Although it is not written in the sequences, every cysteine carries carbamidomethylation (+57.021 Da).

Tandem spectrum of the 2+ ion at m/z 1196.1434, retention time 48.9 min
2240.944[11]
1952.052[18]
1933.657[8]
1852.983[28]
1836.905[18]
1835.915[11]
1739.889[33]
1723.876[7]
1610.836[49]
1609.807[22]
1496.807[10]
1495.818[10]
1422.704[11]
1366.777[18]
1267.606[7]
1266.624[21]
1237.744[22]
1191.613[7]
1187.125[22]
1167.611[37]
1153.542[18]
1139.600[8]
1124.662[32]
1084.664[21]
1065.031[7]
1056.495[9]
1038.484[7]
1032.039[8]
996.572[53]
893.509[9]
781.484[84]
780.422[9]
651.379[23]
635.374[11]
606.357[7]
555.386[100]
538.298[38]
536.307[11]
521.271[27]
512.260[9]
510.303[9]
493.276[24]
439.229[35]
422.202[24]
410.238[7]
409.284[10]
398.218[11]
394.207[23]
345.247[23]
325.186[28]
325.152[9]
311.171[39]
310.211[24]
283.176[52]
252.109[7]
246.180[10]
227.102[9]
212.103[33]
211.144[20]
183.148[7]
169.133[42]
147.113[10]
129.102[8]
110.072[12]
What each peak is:
mz,ion
147.113,y1 +K
246.180,y2 +V
345.247,y3 +V
555.386,y5 +PL
781.484,y7 +PE
996.572,y9 +SQ
1124.662,y10 +K
1237.744,y11 +L
1366.777,y12 +E
1495.818,y13 +E
1610.836,y14 +D
1739.889,y15 +E
1852.983,y16 +L
1952.052,y17 +V
212.103,b3 +GGP
311.171,b4 +V
439.229,b5 +Q
538.298,b6 +V
651.379,b7 +L
780.422,b8 +E
1153.542,b11 +DEE
1266.624,b12 +L
1609.807,b15 +KSQ
1835.915,b17 +PE
129.102,y1-H2O
1032.039,y18-NH3^2
422.202,b5-NH3
521.271,b6-NH3
283.176,a4
510.303,a6
1187.125,precursor-NH3^2
183.148,int PL-CO
211.144,int PL
227.102,int PE
310.211,int PLV
325.186,int PVQ
536.307,int PEPLV
635.374,int PEPLVV
1836.905,b17 M+1
Best candidate: GGPVQVLEDEELKSQPEPLVVK with an M+1 precursor (fairly high, 90%)
Monoisotopic mass: 2389.2741 Da
Matched intensity: 76%
Measured neutral mass: 2390.272 Da (M+1 peak)
Stretches of unproven order: G1-P3, S14-Q15, P16-E17, P18-L19

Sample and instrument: organism=Homo sapiens. The sample was digested using trypsin. Fragmentation | HCD.